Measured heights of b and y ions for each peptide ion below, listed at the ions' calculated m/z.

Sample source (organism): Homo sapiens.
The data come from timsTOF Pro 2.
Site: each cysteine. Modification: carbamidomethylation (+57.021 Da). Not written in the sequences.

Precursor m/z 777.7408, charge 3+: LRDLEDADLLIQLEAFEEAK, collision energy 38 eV
464.722 (324) b8++
476.235 (820) y4
521.264 (586) b9++
577.806 (620) b10++
634.348 (510) b11++
694.341 (255) y6
742.373 (303) b6
823.383 (269) y7
928.437 (668) b8
936.467 (999) y8
1041.521 (689) b9
1064.526 (462) y9
1154.605 (565) b10
1177.610 (62) y10
1267.689 (179) b11
1395.748 (289) b12

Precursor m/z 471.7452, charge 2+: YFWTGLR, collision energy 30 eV
311.139 (107) b2
345.224 (246) y3
446.272 (373) y4
497.218 (32) b3
632.352 (999) y5
779.420 (272) y6

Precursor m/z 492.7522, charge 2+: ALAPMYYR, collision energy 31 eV
501.246 (415) y3
632.286 (440) y4
729.339 (999) y5
800.376 (550) y6
913.460 (360) y7

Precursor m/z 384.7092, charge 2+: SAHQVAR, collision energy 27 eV
246.156 (805) y2
296.135 (464) b3
345.224 (999) y3
473.283 (793) y4
523.262 (253) b5
594.299 (341) b6
610.342 (359) y5
681.379 (617) y6

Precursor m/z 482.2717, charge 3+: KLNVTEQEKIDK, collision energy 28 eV
242.186 (273) b2
262.140 (285) y2
356.229 (351) b3
375.224 (334) y3
445.235 (339) y7++
455.298 (999) b4
495.759 (396) y8++
503.319 (591) y4
556.345 (253) b5
592.338 (542) b10++
602.314 (424) y10++
632.361 (913) y5
649.851 (347) b11++
658.856 (408) y11++
685.388 (347) b6
760.420 (375) y6
813.446 (261) b7
889.463 (208) y7
990.510 (979) y8
1089.579 (200) y9
1203.622 (298) y10

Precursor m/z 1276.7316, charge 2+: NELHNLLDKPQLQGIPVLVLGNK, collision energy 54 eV
608.279 (616) b5
643.414 (999) y6
721.363 (243) b6
839.535 (430) y8
949.474 (738) b8
1250.783 (514) y12
1415.764 (411) b12

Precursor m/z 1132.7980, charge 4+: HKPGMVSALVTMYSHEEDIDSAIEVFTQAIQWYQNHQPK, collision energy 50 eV
266.161 (864) b2
420.235 (753) b4
510.787 (999) b10++
614.797 (563) y9++
626.831 (516) b12++
650.344 (476) b6
708.362 (674) b13++
751.385 (516) y6
808.413 (349) b8
820.408 (721) b15++
821.410 (460) y13++
884.929 (412) b16++
914.448 (619) y7
944.479 (151) y15++
1006.964 (484) b18++
1063.506 (745) b19++
1100.527 (301) y8
1316.146 (738) y22++
1341.670 (174) y10
1445.188 (428) y24++
1650.799 (71) b30++

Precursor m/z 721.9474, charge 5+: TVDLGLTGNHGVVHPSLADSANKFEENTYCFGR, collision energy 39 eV
201.123 (676) b2
270.123 (911) y4++
316.150 (419) b3
379.208 (735) y3
539.240 (735) y4
599.340 (566) b6
700.868 (992) b14++
702.303 (999) y5
725.825 (705) y11++
803.350 (867) y6
861.881 (757) y14++
917.393 (735) y7
919.394 (485) y15++
1046.436 (478) y8
1054.971 (617) y18++
1065.532 (66) b11
1175.479 (610) y9
1271.095 (88) y22++
1322.547 (779) y10
1564.685 (404) y12

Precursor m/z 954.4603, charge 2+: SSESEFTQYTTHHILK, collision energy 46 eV
647.399 (999) y5
849.494 (408) y7
1241.664 (204) y10
1388.732 (387) y11
1398.581 (500) b12

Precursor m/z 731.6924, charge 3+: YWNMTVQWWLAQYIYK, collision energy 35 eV
310.176 (999) y2
423.260 (773) y3
635.835 (476) y9++
785.419 (547) y6
898.503 (738) y7

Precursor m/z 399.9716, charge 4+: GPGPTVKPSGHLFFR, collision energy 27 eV
319.187 (421) b7++
322.187 (502) y2
360.203 (757) y5++
432.230 (514) y7++
469.256 (970) y3
480.756 (681) y8++
508.270 (364) b11++
544.804 (635) y9++
582.340 (999) y4
693.388 (52) y12++
711.880 (52) b14++
719.399 (231) y5
776.420 (358) y6
863.452 (693) y7
960.505 (537) y8
1088.600 (312) y9